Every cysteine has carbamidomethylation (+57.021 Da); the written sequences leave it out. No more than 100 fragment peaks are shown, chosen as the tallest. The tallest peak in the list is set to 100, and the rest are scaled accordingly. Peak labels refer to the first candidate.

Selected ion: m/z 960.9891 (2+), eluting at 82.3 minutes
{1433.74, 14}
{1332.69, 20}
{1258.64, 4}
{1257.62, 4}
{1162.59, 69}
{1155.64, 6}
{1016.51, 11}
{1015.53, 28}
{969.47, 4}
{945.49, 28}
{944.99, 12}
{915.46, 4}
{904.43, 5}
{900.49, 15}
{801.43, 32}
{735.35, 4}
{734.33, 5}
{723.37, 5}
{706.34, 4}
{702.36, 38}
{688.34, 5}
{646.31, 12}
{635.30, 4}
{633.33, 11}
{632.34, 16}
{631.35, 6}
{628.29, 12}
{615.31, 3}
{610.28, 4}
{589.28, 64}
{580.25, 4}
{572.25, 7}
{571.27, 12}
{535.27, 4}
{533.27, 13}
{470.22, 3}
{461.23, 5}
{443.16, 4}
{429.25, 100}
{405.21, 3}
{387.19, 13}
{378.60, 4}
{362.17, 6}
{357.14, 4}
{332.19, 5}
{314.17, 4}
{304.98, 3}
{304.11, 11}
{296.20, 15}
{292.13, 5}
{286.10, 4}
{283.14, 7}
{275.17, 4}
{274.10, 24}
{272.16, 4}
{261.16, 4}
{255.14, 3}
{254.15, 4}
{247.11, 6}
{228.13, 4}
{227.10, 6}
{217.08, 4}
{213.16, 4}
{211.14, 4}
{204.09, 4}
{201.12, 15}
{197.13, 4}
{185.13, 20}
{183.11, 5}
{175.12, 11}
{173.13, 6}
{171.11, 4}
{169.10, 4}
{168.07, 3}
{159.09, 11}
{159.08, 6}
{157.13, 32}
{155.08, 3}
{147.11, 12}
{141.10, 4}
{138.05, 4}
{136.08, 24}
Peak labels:
- y(1) +K, 147.11
- y(3) +GA, 275.17
- y(4) +G, 332.19
- y(5) +P, 429.25
- y(7) +IC, 702.36
- y(8) +V, 801.43
- y(9) +V, 900.49
- y(10) +D, 1015.53
- y(11) +F, 1162.59
- y(14) +TGI, 1433.74
- b(2) +AL, 185.13
- b(3) +S, 272.16
- b(4) +D, 387.19
- b(6) +TT, 589.28
- b(7) +G, 646.31
- b(13), 1332.69
- y(2)-NH3, 201.12
- y(6)-NH3, 572.25
- y(12)-NH3, 1258.64
- b(3)-H2O, 254.15
- b(5)-H2O, 470.22
- b(6)-H2O, 571.27
- b(7)-H2O, 628.29
- a(2), 157.13
- int PG, 155.08
- int TG, 159.08
- int GI, 171.11
- int VI, 213.16
- int DT, 217.08
- int PGGA, 283.14
- int SDT-H2O, 286.10
- int SDT, 304.11
- int DVV, 314.17
- int FDV, 362.17
Proposed peptides:
* ALSDTTGIFDVVICPGGAK (secure)
PTMs: only the fixed ones; Elemental formula: C84H137N21O28S; Theoretical neutral mass: 1919.9663 Da; Intensity explained: 64%; Backbone bonds with an ion: 16 of 18; Protein: DJ-1/PfpI domain-containing protein (DPMN_123634, A0A9D4GQQ4); Position in protein: 55-73; Precursor neutral mass: 1919.964 Da; Stretches of unproven order: A1-L2, G17-A18

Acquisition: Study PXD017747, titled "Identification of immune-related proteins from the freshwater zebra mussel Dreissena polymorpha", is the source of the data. The specimen is from Dreissena polymorpha. enzyme=trypsin. Instrument of acquisition: Q Exactive HF.